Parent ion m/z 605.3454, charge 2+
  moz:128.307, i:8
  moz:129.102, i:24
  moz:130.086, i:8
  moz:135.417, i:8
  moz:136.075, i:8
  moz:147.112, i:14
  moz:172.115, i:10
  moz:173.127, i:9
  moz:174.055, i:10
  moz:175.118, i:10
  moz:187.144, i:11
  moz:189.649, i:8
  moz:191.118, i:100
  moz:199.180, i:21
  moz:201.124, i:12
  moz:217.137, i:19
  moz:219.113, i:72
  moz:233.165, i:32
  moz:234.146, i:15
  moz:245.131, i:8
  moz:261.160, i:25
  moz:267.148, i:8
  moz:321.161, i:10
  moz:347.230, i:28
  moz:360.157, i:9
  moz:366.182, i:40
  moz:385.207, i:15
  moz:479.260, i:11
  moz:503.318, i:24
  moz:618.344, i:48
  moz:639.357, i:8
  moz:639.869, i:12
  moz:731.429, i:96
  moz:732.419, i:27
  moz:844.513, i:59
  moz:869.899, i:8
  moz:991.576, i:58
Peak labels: 129.102 (y1-H2O); 130.086 (y1-NH3); 147.112 (y1); 173.127 (internal LS-CO); 191.118 (a2); 201.124 (internal LS); 219.113 (b2); 233.165 (internal FL-CO); 234.146 (y2); 261.160 (internal FL); 347.230 (y3); 366.182 (b3); 385.207 (internal LDGV); 479.260 (b4); 503.318 (y5); 618.344 (y6); 731.429 (y7); 844.513 (y8); 991.576 (y9)
Proposed sequence: AFFLLDGVLSK, 99%
Mods: none
Bond coverage: 8 of 10
Precursor neutral mass: 1208.676 Da
Residues the ladder does not order: A1-F2, G7-V8

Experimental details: organism=Cricetulus griseus. Recorded for this sample: strain: CHO-K1 (monoclonal antibody producing); material: cells; medium: SFM-II; treatment: 37 °C (no shift). Proteins were digested with trypsin. Precursors were fragmented using HCD; instrument: Orbitrap Eclipse.